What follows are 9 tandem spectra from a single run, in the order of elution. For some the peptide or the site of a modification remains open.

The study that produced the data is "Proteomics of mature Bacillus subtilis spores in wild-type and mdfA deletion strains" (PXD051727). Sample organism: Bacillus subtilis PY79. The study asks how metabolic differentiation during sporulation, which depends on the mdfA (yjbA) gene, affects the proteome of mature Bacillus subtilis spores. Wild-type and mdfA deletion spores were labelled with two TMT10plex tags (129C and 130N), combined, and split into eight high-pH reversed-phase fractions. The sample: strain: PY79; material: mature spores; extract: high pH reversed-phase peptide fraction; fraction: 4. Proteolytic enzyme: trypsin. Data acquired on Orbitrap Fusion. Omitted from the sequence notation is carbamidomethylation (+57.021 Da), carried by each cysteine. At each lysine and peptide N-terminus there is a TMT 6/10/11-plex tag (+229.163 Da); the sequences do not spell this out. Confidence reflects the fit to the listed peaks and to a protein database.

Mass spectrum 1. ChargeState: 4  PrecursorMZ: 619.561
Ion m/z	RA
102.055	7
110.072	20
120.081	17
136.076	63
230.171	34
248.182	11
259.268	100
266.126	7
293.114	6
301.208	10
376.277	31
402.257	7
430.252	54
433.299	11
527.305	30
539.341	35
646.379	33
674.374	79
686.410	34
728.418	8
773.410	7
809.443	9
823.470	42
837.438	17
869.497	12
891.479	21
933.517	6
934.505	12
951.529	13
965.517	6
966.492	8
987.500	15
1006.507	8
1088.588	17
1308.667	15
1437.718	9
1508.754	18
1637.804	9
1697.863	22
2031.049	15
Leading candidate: AEPFYEAEGYHQHFYK as its M+1 isotope
Match probability: 99%
Calculated mass: 2473.2108 Da | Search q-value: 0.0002 | Neutral mass: 2474.215 Da (M+1 peak)
Peak identities:
mz,ion
376.277,y1
539.341,y2
686.410,y3
823.470,y4
951.529,y5
1088.588,y6
1308.667,y8
1437.718,y9
1508.754,y10
1637.804,y11
301.208,b1
430.252,b2
527.305,b3
674.374,b4
837.438,b5
934.505,y5-NH3
402.257,a2
646.379,a4
809.443,a5
266.126,HQ internal
293.114,YE internal
102.055,Imm-E
110.072,Imm-H
120.081,Imm-F
136.076,Imm-Y
230.171,whole tag

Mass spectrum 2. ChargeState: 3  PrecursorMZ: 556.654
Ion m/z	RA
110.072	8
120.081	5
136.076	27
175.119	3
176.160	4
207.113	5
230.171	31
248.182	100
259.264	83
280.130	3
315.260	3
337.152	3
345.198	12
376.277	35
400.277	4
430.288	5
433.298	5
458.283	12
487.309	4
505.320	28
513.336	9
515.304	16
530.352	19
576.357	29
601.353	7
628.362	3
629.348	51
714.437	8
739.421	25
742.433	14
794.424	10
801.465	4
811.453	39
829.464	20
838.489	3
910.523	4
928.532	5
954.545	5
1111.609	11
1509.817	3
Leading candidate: DIGNLSVYAEK as its M+1 isotope
Match probability: 99%
Calculated mass: 1665.9343 Da | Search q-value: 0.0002 | Neutral mass: 1666.940 Da (M+1 peak)
Peak identities:
mz,ion
376.277,y1
505.320,y2
576.357,y3
739.421,y4
838.489,y5
345.198,b1
458.283,b2
515.304,b3
629.348,b4
742.433,b5
829.464,b6
928.532,b7
811.453,b6-H2O
910.523,b7-H2O
430.288,a2
487.309,a3
601.353,a4
714.437,a5
801.465,a6
136.076,Imm-Y
230.171,whole tag

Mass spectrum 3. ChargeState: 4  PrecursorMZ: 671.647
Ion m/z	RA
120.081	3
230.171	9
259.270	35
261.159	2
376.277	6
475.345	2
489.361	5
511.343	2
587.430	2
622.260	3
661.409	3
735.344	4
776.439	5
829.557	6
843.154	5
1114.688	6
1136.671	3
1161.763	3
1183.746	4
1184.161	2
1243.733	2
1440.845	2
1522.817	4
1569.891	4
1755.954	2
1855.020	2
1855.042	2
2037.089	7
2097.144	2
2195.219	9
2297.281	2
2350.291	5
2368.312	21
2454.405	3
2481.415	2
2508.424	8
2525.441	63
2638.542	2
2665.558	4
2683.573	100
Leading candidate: KLEVADEAADKVTDLK and a sodium ion in place of a proton (+21.982 Da), position not fixed by the fragments
Match probability: 90%
Neutral mass: 2682.559 Da
Peak identities:
mz,ion
376.277,y1
489.361,y2
1161.763,y6
1440.845,y9
1569.891,y10
1755.954,y12
1855.020,y13
2097.144,y15
587.430,b1
829.557,b3
1114.688,b6
1243.733,b7
1522.817,b10
2195.219,b14
776.439,y10-H2O^2
2683.573,precursor
230.171,whole tag

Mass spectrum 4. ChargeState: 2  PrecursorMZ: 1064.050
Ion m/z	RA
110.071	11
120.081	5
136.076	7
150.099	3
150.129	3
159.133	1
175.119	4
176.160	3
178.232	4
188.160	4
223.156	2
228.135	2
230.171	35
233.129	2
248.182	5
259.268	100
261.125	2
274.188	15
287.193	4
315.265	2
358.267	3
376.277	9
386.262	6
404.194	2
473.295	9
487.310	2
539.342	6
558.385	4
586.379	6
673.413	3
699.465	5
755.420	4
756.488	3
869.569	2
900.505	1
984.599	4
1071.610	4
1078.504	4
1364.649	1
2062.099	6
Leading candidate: GVSLLGIDSVYCPM(+15.99)DVR as its M+1 isotope
Match probability: 99%
Calculated mass: 2125.0751 Da | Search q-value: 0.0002 | Neutral mass: 2126.085 Da (M+1 peak)
Peak identities:
mz,ion
175.119,y1
274.188,y2
287.193,b1
386.262,b2
473.295,b3
586.379,b4
699.465,b5
756.488,b6
869.569,b7
984.599,b8
1078.504,y9-CH4SO
358.267,a2
558.385,a4
136.076,Imm-Y
230.171,whole tag

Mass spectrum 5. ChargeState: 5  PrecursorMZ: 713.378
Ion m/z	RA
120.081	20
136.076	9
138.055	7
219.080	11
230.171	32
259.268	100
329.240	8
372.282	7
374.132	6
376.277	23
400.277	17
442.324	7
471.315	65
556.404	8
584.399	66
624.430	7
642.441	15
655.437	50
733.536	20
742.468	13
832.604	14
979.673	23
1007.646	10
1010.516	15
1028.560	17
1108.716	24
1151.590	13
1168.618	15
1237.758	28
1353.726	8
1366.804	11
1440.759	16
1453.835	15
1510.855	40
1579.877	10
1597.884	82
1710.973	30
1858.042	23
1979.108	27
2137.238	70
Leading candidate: GIAIASGNDASVAM(+15.99)AEFISGSEEEFVKK as its M+2 isotope
Match probability: 98%
Calculated mass: 3559.8689 Da | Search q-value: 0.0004 | Neutral mass: 3561.854 Da (M+2 peak)
Peak identities:
mz,ion
376.277,y1
733.536,y2
832.604,y3
979.673,y4
1108.716,y5
1237.758,y6
1366.804,y7
1453.835,y8
1510.855,y9
1597.884,y10
1710.973,y11
1858.042,y12
400.277,b2
471.315,b3
584.399,b4
655.437,b5
742.468,b6
1028.560,b9
1579.877,y10-H2O
1168.618,b11-H2O
372.282,a2
556.404,a4
219.080,AM(+15.99) internal
374.132,SGND internal
120.081,Imm-F
230.171,whole tag

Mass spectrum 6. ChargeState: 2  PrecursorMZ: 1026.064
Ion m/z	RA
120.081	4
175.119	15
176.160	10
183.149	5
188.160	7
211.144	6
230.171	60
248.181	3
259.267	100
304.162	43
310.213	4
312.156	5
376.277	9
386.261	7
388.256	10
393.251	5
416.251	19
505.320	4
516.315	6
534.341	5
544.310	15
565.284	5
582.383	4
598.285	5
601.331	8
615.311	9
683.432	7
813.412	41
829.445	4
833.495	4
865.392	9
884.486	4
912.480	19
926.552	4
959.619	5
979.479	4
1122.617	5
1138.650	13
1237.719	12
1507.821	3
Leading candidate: WQGPDVPIVTLPVDER as its M+1 isotope
Match probability: 99%
Calculated mass: 2049.1098 Da | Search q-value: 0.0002 | Neutral mass: 2050.113 Da (M+1 peak)
Peak identities:
mz,ion
175.119,y1
304.162,y2
615.311,y5
829.445,y7
1138.650,y10
1237.719,y11
416.251,b1
544.310,b2
601.331,b3
813.412,b5
912.480,b6
1122.617,b8
598.285,y5-NH3
388.256,a1
516.315,a2
884.486,a6
183.149,PI-CO internal
211.144,PI internal
310.213,VPI internal
312.156,PDV internal
230.171,whole tag

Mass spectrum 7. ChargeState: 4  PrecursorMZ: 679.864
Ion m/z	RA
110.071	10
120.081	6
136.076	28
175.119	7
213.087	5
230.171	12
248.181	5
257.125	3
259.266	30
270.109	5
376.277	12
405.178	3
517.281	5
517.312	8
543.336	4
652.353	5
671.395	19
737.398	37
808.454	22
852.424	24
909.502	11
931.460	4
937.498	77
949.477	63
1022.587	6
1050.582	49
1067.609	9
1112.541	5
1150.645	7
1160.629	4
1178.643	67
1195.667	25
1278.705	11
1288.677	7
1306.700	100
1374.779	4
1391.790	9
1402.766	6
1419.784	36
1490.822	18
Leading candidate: EALQHEIQQLALYPDGYSAALR as its M+1 isotope
Match probability: 99%
Calculated mass: 2714.4231 Da | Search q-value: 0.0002 | Neutral mass: 2715.427 Da (M+1 peak)
Peak identities:
mz,ion
175.119,y1
517.312,y5
737.398,y7
852.424,y8
949.477,y9
1112.541,y10
543.336,b3
671.395,b4
808.454,b5
937.498,b6
1050.582,b7
1178.643,b8
1306.700,b9
1419.784,b10
1490.822,b11
931.460,y9-H2O
517.281,b7-NH3^2
1160.629,b8-H2O
1402.766,b10-NH3
909.502,a6
1022.587,a7
1150.645,a8
1278.705,a9
1391.790,a10
213.087,PD internal
257.125,QQ internal
270.109,PDG internal
110.071,Imm-H
136.076,Imm-Y
230.171,whole tag

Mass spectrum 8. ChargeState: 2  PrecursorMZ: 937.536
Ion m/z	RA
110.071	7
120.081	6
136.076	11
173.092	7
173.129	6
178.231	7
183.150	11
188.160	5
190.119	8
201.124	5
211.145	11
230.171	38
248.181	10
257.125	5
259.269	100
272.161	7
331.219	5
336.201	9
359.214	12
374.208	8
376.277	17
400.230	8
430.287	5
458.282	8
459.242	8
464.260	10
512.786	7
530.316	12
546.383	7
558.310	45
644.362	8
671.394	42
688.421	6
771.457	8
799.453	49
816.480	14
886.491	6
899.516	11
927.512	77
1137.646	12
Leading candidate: EVWIEVN(+0.98)LDAVK
Match probability: 45%
Neutral mass: 1873.057 Da
Peak identities:
mz,ion
376.277,y1
546.383,y3
359.214,b1
458.282,b2
644.362,b3
886.491,b5
331.219,a1
430.287,a2
230.171,whole tag

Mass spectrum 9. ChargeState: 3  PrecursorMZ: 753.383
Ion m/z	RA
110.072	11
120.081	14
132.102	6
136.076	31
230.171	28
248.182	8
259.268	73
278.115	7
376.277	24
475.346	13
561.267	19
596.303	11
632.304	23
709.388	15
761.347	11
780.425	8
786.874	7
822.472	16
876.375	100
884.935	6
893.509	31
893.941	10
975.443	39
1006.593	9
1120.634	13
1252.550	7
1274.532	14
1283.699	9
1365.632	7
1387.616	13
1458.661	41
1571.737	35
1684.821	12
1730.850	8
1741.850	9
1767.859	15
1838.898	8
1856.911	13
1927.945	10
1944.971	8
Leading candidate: not identified
Neutral mass: 2257.127 Da